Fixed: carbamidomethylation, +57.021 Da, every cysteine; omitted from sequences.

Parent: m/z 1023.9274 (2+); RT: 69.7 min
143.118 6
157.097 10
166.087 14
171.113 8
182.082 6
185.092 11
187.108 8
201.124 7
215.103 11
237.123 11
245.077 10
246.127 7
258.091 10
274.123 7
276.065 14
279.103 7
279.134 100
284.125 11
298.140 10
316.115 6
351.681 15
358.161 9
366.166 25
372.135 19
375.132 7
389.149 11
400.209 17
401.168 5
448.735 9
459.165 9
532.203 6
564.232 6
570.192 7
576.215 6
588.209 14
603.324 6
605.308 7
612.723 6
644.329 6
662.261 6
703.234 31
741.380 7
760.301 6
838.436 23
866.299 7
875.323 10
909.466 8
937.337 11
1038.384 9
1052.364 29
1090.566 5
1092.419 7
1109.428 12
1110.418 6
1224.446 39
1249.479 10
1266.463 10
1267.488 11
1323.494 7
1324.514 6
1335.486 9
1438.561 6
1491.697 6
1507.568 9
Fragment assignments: 166.087 y1 +F, 237.123 y2 +A, 760.301 b7, 875.323 b8 +D, 1038.384 b9 +Y, 1109.428 b10 +A, 1224.446 b11 +D, 1323.494 b12 +V, 1438.561 b13 +D
Best match: TAPCNSEDYADVDCLVAF (near certain, 99%)
Theoretical neutral mass: 2045.8347 Da | Precursor mass error: +2.7 ppm | Explained intensity: 15% | Peptide ends: one end was not made by the enzyme | Order not fixed by the main ion series: T1-E7, C14-V16

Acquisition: Proteolysis was carried out with trypsin. The method of fragmentation was HCD.